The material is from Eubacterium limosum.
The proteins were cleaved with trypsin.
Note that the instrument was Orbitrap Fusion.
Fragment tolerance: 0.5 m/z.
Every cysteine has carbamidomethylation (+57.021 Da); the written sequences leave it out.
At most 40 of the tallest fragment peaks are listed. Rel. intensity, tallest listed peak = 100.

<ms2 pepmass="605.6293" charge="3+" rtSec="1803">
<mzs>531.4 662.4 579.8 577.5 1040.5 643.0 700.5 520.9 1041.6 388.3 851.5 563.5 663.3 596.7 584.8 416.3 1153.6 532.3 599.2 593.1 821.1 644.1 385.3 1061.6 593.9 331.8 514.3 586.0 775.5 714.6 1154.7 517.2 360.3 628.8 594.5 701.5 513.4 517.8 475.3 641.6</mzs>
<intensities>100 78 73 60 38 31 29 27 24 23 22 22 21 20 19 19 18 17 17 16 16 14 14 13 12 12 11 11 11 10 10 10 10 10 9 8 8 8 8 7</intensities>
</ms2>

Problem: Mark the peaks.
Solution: y(3)+ +LQR (416.3), y(4)+ +D (531.4), y(5)+ +M (662.4), y(5)++ (331.8), y(6)+ +I (775.5), y(6)++ (388.3), y(12)+++ (475.3), y(14)++ +DY (851.5), b(9)+ (1040.5), b(9)++ (520.9), b(10)+ +I (1153.6), b(10)++ (577.5), b(11)++ +M (643.0), b(12)++ +D (700.5), b(14)++ +LQ (821.1), y(4)-H2O+ (513.4), y(4)-NH3+ (514.3), y(4)+ iso1 (532.3), y(5)+ iso1 (663.3), b(9)+ iso1 (1041.6), b(10)+ iso1 (1154.7)

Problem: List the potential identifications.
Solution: IDYHPIDGEIMDLQR, almost certain

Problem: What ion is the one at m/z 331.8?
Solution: Assignment for m/z 331.8: y(5)++, i.e. the last 5 residues (MDLQR), charge 2+.